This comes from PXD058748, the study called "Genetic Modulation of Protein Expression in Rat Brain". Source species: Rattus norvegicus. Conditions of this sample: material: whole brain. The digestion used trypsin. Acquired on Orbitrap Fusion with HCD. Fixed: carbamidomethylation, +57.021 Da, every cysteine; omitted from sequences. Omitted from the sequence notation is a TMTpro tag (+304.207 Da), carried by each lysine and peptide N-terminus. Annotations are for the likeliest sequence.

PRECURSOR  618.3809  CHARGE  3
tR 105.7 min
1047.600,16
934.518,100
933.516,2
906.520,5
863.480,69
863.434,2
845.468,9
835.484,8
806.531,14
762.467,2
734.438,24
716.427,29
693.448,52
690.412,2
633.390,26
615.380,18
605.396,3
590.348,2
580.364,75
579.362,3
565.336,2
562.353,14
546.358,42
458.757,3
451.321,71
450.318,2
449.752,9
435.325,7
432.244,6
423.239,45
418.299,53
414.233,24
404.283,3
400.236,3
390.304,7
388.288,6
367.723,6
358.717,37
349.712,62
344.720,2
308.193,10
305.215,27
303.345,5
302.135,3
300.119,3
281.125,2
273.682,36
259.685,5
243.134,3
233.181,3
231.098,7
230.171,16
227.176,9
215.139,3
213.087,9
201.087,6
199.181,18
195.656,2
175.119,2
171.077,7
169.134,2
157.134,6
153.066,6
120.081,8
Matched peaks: 451.32 (y1) | 580.36 (y2) | 693.45 (y3) | 806.53 (y4) | 418.30 (b1) | 546.36 (b2) | 633.39 (b3) | 734.44 (b4) | 863.48 (b5) | 934.52 (b6) | 1047.60 (b7) | 562.35 (y2-H2O) | 615.38 (b3-H2O) | 716.43 (b4-H2O) | 845.47 (b5-H2O) | 390.30 (a1) | 605.40 (a3) | 835.48 (a5) | 906.52 (a6) | 199.18 (int LL-CO) | 201.09 (int EA) | 213.09 (int TE-H2O) | 215.14 (int LE-CO) | 227.18 (int LL) | 231.10 (int TE) | 243.13 (int LE) | 302.14 (int TEA) | 305.22 (cleaved tag)
Proposed peptides: {"LQSTEALLLEK": "99%"}
Precursor error: +2.3 ppm; Intensity explained: 68%; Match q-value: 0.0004; Protein: Myosin phosphatase Rho interacting protein (Mprip, A0A0G2JUR5); Species: Rattus norvegicus; Observed mass: 1852.121 Da; Order taken from the database: none